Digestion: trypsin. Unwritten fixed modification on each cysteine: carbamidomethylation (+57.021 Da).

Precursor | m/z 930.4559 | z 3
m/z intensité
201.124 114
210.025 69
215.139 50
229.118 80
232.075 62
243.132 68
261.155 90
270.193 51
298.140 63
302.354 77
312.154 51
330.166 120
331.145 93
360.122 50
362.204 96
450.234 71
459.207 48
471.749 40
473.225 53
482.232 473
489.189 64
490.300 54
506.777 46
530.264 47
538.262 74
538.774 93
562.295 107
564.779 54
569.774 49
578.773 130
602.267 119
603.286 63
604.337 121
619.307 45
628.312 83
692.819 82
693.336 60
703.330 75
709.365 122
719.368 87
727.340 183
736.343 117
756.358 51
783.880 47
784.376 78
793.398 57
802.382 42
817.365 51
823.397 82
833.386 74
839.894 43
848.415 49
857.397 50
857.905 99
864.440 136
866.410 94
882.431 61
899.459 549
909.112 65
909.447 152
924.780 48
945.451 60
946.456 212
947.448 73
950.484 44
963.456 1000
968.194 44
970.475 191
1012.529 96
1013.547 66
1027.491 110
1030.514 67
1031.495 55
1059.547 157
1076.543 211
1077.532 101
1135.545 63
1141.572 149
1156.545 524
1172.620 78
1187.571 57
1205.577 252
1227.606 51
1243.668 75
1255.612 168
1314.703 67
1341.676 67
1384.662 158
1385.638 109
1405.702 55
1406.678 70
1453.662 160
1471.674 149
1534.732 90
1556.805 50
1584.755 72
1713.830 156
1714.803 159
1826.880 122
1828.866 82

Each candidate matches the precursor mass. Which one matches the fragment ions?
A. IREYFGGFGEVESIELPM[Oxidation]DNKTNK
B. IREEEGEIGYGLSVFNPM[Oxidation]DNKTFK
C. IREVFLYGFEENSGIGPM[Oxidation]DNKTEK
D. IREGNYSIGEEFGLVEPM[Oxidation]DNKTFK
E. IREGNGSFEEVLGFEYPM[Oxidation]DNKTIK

Option A, IREYFGGFGEVESIELPM[Oxidation]DNKTNK. Matched b and y ions stand at 32 for A, 2 for B, 5 for C, 1 for D and 1 for E.

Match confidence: secure
Peak identities:
201.124: int SI
215.139: int IE-CO
229.118: int EV
243.132: int IE
261.155: y2
270.193: b2
312.154: int ESI-H2O
330.166: int ESI
360.122: int PM[Oxidation]D
362.204: y3
450.234: y8-CH4SO++
459.207: int ESIE
473.225: y8-H2O++
482.232: y8++
490.300: y4
506.777: y9-CH4SO++
530.264: y9-NH3++
538.774: y9++
562.295: b4
569.774: b10-H2O++
578.773: b10++
603.286: y10++
604.337: y5
619.307: b11-H2O++
628.312: b11++
692.819: b12++
709.365: b5
719.368: y6
727.340: b13-H2O++
736.343: b13++
783.880: b14-H2O++
784.376: b14-NH3++
823.397: b7
848.415: b15-H2O++
857.397: b15++
857.905: b15++ M+1
866.410: y7
899.459: y8-CH4SO
924.780: precursor-NH3+++
945.451: y8-H2O
963.456: y8
970.475: b8
1027.491: b9
1076.543: y9
1156.545: b10
1187.571: y10-H2O
1205.577: y10
1227.606: a11
1255.612: b11
1384.662: b12
1405.702: y12
1453.662: b13-H2O
1471.674: b13
1534.732: y13
1584.755: b14
1713.830: b15
1826.880: b16